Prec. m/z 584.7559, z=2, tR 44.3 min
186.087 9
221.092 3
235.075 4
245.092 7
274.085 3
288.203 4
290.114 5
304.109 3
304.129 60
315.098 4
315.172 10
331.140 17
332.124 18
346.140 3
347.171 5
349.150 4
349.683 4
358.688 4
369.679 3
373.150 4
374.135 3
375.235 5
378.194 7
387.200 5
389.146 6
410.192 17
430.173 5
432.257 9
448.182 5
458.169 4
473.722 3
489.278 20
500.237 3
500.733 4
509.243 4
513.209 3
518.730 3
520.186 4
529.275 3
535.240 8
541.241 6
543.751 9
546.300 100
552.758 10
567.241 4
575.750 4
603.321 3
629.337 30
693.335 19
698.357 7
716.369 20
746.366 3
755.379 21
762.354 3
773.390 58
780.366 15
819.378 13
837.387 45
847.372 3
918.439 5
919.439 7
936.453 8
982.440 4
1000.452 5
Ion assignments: [(288.203, "y2+ +LR"), (375.235, "y3+ +S"), (432.257, "y4+ +G"), (489.278, "y5+ +G"), (546.300, "y6+ +G"), (693.335, "y7+ +M[+15.9949]"), (347.171, "y7++"), (780.366, "y8+ +S"), (837.387, "y9+ +G"), (1000.452, "y10+ +Y"), (500.733, "y10++"), (332.124, "b3+ +N[-17.0265]AY"), (389.146, "b4+ +G"), (529.275, "y6-NH3+"), (629.337, "y7-CH4SO+"), (315.172, "y7-CH4SO++"), (716.369, "y8-CH4SO+"), (762.354, "y8-H2O+"), (773.390, "y9-CH4SO+"), (819.378, "y9-H2O+"), (410.192, "y9-H2O++"), (936.453, "y10-CH4SO+"), (982.440, "y10-H2O+"), (315.098, "b3-NH3+"), (458.169, "b5-H2O+"), (304.129, "a3+"), (552.758, "precursor-CH4SO++"), (575.750, "precursor-H2O++"), (221.092, "internal-YG"), (235.075, "internal-SM[+15.9949]")]
Best match: N[-17.0265]AYGSM[+15.9949]GGGSLR - 0.75
Observed mass: 1167.497 Da

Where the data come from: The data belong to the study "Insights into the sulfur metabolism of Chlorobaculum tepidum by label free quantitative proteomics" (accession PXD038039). Species: Chlorobaculum tepidum TLS. Experimental condition: material: whole cell lysate; time: 40 hours post incubation. The protease used was trypsin. Precursors were fragmented using HCD.